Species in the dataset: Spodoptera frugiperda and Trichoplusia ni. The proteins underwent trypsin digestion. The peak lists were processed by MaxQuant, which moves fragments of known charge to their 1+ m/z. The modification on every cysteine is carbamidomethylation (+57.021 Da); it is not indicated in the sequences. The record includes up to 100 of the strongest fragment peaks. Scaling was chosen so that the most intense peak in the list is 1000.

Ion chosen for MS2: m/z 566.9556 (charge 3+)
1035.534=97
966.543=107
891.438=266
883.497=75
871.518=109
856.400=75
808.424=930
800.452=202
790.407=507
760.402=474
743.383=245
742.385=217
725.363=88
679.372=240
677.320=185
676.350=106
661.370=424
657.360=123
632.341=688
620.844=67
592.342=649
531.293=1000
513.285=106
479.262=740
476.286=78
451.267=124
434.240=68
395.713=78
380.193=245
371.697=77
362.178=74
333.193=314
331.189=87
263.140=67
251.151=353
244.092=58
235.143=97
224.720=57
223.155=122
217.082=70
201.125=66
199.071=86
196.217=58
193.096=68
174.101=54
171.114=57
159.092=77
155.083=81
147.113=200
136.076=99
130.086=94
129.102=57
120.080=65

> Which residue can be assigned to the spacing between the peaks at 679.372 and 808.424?
The gap comes to 129.052. The residue that fits is glutamate (E), residue mass 129.043.

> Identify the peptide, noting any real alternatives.
* HIEVLSEMQTPTWK (confidence 99%)

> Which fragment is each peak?
y(1)-H2O = 129.102, y(1)-NH3 = 130.086, y(1) = 147.113, immonium W = 159.092, internal-SE-H2O = 199.071, internal-LS = 201.125, internal-SE = 217.082, a(2) = 223.155, b(2) = 251.151, b(6)-H2O++ = 331.189, y(2) = 333.193, b(3)-H2O = 362.178, y(6)-H2O++ = 371.697, b(3) = 380.193, b(7)-H2O++ = 395.713, y(3) = 434.240, a(4) = 451.267, b(4) = 479.262, y(4)-H2O = 513.285, y(4) = 531.293, b(5) = 592.342, y(5) = 632.341, b(6)-H2O = 661.370, b(6) = 679.372, y(6)-H2O = 742.385, y(6) = 760.402, b(7)-H2O = 790.407, b(7) = 808.424, y(7) = 891.438

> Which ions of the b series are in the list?
b2, b3, b4, b5, b6 and b7.

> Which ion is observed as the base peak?
At m/z 531.293: y(4), corresponding to the last 4 residues (PTWK), charge 1+.

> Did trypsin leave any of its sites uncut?
No missed sites.